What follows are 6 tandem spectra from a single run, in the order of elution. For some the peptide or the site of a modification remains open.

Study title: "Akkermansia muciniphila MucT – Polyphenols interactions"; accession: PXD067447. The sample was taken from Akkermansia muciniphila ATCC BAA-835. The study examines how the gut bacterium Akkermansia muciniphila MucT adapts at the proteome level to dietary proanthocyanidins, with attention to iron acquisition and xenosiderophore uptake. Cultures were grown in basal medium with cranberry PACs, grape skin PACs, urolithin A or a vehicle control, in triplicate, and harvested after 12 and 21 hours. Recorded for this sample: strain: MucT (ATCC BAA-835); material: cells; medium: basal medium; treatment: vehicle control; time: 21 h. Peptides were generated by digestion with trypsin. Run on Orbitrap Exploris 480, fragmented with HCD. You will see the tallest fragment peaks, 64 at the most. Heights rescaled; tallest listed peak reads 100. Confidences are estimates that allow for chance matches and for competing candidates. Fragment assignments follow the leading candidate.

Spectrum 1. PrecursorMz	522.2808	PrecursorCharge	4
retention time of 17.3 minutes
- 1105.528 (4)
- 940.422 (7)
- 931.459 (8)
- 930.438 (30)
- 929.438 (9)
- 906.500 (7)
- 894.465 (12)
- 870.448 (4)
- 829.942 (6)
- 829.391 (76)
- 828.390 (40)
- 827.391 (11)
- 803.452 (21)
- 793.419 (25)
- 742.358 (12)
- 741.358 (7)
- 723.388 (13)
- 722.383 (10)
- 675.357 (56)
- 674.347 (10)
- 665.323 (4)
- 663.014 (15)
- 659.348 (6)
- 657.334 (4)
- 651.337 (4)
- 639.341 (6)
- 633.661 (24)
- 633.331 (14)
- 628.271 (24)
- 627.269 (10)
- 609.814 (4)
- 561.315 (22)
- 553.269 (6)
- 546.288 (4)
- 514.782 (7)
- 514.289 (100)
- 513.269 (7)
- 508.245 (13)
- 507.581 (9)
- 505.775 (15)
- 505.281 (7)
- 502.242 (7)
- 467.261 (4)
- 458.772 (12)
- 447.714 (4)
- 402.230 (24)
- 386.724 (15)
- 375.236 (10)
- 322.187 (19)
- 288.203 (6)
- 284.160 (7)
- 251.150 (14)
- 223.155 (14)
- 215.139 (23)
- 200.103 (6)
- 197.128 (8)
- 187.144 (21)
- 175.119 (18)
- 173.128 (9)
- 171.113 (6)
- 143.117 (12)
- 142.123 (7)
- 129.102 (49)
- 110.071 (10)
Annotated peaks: 175.119 = y1 | 288.203 = y2 | 546.288 = y4 | 674.347 = y5 | 1105.528 = y8 | 553.269 = y8^2+ | 609.814 = y9^2+ | 659.348 = y10^2+ | 723.388 = y11^2+ | 829.942 = y13^2+ | 894.465 = y14^2+ | 639.341 = y15^3+ | 663.014 = y16^3+ | 171.113 = b2 | 143.117 = a2
Match: VAQENVKVIC[Propionamide]EKQEELR
Estimated probability: 0.40
Could also be: none in contention

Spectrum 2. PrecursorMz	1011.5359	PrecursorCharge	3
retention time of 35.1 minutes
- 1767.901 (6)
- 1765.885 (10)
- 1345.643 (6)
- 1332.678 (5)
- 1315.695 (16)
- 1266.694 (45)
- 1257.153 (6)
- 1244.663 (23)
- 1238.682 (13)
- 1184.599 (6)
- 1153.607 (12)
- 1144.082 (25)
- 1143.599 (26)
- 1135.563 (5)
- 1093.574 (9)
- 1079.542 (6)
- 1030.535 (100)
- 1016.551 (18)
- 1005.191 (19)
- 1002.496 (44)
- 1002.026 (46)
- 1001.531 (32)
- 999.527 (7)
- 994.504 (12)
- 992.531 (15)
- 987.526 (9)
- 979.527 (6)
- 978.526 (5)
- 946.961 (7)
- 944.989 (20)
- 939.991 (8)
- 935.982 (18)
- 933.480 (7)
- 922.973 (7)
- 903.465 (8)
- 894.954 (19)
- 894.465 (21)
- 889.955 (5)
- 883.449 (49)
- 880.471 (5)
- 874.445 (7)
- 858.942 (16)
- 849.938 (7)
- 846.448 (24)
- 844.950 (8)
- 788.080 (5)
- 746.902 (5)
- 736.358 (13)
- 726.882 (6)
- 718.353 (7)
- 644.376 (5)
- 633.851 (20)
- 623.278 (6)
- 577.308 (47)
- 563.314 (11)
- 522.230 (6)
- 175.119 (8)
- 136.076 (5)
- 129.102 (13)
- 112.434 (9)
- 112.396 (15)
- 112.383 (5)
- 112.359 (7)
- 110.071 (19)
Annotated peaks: 175.119 = y1 | 644.376 = y6 | 933.480 = y9 | 1030.535 = y10 | 1244.663 = y12 | 1315.695 = y13 | 726.882 = y14^2+ | 1765.885 = y17 | 883.449 = y17^2+ | 939.991 = y18^2+ | 846.448 = b8 | 903.465 = b9 | 1016.551 = b10 | 1153.607 = b11 | 577.308 = b11^2+ | 1266.694 = b12 | 633.851 = b12^2+ | 746.902 = b14^2+ | 858.942 = b16^2+ | 894.465 = b17^2+ | 944.989 = b18^2+ | 1001.531 = b19^2+ | 1093.574 = b21^2+ | 563.314 = y11-18^2+ | 874.445 = y17-18^2+ | 999.527 = b10-17 | 849.938 = b16-18^2+ | 935.982 = b18-18^2+ | 992.531 = b19-18^2+ | 1005.191 = prec-18^3+ | 522.230 = int PESHA | 623.278 = int PESHAT | 110.071 = immonium H | 1002.026 = b19^2+ 13C
Match: ARGVSLFDGLHIPESHATLPSCVSPATIR as its M+1 isotope
Estimated probability: 0.99
Could also be: none in contention

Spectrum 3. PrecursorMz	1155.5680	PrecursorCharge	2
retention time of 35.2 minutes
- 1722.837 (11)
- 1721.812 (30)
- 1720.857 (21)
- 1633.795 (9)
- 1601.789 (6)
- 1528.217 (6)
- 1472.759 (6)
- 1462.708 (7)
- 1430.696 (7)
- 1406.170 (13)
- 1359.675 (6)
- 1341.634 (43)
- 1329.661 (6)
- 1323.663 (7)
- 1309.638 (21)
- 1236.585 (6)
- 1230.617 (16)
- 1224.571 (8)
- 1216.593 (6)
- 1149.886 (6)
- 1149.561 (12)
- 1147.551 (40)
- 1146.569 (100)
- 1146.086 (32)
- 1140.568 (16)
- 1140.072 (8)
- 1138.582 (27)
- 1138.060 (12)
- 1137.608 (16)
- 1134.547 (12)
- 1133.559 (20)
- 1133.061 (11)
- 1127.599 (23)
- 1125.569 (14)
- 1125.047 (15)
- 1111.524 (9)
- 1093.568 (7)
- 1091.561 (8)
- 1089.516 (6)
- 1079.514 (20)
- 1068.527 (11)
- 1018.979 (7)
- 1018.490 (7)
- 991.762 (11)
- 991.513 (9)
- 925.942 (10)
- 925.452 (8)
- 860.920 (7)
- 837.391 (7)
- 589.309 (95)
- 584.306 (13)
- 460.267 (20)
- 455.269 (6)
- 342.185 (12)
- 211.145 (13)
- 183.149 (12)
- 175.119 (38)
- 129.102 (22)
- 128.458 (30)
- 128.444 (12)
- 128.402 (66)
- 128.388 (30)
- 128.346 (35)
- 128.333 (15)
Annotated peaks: 175.119 = y1 | 460.267 = y3 | 589.309 = y4 | 1093.568 = y8 | 1230.617 = y9 | 1359.675 = y10 | 1472.759 = y11 | 837.391 = b8 | 1079.514 = b10 | 1216.593 = b11 | 1329.661 = b12 | 1720.857 = b15 | 860.920 = b15^2+ | 925.452 = b16^2+ | 1018.490 = b17^2+ | 1341.634 = y10-18 | 1146.086 = prec-18^2+ | 1146.569 = prec-17^2+
Match: SSSFNTGRIEHLYLDEWVR as its M+1 isotope
Estimated probability: 0.99
Could also be: none in contention

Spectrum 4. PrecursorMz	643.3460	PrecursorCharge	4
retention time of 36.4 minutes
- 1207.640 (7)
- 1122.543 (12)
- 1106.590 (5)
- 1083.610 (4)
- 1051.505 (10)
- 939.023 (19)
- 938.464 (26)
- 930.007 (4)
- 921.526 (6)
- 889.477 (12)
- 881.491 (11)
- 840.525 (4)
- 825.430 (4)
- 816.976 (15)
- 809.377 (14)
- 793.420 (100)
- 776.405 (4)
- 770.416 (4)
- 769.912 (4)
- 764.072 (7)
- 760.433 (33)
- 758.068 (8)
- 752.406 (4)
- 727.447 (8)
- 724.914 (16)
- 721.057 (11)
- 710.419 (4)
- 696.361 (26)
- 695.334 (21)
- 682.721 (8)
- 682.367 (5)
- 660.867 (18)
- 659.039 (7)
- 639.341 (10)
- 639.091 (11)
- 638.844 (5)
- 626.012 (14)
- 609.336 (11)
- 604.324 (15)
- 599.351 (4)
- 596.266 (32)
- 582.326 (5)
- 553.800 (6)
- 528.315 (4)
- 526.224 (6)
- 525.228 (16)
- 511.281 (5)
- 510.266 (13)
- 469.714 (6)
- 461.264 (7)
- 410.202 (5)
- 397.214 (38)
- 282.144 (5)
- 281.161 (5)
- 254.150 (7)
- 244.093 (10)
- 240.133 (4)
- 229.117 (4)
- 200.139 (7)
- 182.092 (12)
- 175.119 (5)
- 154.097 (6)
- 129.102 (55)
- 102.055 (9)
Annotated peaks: 175.119 = y1 | 510.266 = y4 | 609.336 = y5 | 696.361 = y6 | 793.420 = y7 | 397.214 = y7^2+ | 461.264 = y8^2+ | 1106.590 = y10 | 553.800 = y10^2+ | 1207.640 = y11 | 604.324 = y11^2+ | 660.867 = y12^2+ | 724.914 = y13^2+ | 760.433 = y14^2+ | 816.976 = y15^2+ | 881.491 = y16^2+ | 626.012 = y17^3+ | 659.039 = y18^3+ | 682.721 = y19^3+ | 721.057 = y20^3+ | 758.068 = y21^3+ | 410.202 = b4 | 525.228 = b5 | 596.266 = b6 | 695.334 = b7 | 809.377 = b8 | 1051.505 = b10 | 1122.543 = b11 | 682.367 = b13^2+ | 825.430 = b16^2+ | 889.477 = b17^2+ | 930.007 = y17-17^2+ | 182.092 = b2-18 | 281.161 = b3-18 | 282.144 = b3-17 | 638.844 = prec-18^4+ | 639.091 = prec-17^4+ | 200.139 = int AK | 244.093 = int NE | 102.055 = immonium E | 639.341 = prec-17^4+ 13C
Match: QAVE[Dehydrated]DAVNEIAKITGQKPSVTYAR
Estimated probability: 0.30
Could also be: QAVEDAVNE[Dehydrated]IAKITGQKPSVTYAR (0.30); QAVED[Dehydrated]AVNEIAKITGQKPSVTYAR (0.20)
Same sequence; the site is what is uncertain.

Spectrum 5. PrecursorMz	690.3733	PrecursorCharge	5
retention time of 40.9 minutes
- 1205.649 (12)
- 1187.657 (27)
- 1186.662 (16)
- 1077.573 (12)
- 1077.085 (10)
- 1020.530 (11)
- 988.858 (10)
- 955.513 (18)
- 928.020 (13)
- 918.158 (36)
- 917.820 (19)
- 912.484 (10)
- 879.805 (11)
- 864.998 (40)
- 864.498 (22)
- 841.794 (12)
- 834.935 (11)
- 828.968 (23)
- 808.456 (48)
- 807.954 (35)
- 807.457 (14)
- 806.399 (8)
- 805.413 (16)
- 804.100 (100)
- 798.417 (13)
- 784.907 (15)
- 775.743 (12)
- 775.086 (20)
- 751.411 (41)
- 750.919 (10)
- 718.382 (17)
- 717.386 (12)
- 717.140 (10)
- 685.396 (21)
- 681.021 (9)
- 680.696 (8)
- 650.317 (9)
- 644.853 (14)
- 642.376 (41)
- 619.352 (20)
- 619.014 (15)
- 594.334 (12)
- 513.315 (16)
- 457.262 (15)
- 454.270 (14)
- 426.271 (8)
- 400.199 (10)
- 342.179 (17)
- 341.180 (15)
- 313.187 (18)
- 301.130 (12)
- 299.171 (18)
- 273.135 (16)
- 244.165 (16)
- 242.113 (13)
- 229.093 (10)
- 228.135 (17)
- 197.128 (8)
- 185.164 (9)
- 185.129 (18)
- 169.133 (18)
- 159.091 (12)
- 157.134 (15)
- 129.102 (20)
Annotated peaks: 513.315 = y5 | 834.935 = y15^2+ | 1020.530 = y18^2+ | 680.696 = y18^3+ | 1077.085 = y19^2+ | 718.382 = y19^3+ | 751.411 = y20^3+ | 775.086 = y21^3+ | 1205.649 = y22^2+ | 804.100 = y22^3+ | 841.794 = y23^3+ | 879.805 = y24^3+ | 917.820 = y25^3+ | 955.513 = y26^3+ | 185.129 = b2 | 299.171 = b3 | 157.134 = a2 | 342.179 = int INN | 400.199 = int NWV | 159.091 = immonium W | 918.158 = y25^3+ 13C
Match: IANWVINNISAVLNEKGMRPSEC[Propionamide]PVKPGAIR
Estimated probability: 0.35
Could also be: none in contention

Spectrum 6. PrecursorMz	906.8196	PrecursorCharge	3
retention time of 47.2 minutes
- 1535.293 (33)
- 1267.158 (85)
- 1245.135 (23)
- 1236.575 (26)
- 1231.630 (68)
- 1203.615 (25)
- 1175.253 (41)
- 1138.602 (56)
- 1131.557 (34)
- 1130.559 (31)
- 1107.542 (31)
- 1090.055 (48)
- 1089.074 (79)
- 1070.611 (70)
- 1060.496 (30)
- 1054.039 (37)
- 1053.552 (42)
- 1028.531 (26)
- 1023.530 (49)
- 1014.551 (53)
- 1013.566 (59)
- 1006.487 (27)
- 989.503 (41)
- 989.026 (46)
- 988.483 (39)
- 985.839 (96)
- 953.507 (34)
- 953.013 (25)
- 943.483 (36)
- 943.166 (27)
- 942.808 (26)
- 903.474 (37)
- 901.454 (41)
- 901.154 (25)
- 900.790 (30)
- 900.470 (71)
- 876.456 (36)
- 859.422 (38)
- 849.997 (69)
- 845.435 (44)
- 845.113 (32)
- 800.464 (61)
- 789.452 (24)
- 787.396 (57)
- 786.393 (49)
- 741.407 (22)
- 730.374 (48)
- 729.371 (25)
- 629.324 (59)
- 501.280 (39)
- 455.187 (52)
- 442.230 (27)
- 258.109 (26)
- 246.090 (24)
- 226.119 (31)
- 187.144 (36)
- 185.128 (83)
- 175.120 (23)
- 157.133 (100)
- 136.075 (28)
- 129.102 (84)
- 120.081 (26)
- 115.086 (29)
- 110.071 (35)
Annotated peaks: 175.120 = y1 | 1231.630 = y23^2+ | 1267.158 = y24^2+ | 185.128 = b2 | 1130.559 = y21-18^2+ | 157.133 = a2 | 900.470 = prec-18^3+ | 900.790 = prec-17^3+ | 110.071 = immonium H
Match: ALAIAAHEGMAAWAVSAPDVPNRRSR as its M+1 isotope
Estimated probability: 0.60
Could also be: none in contention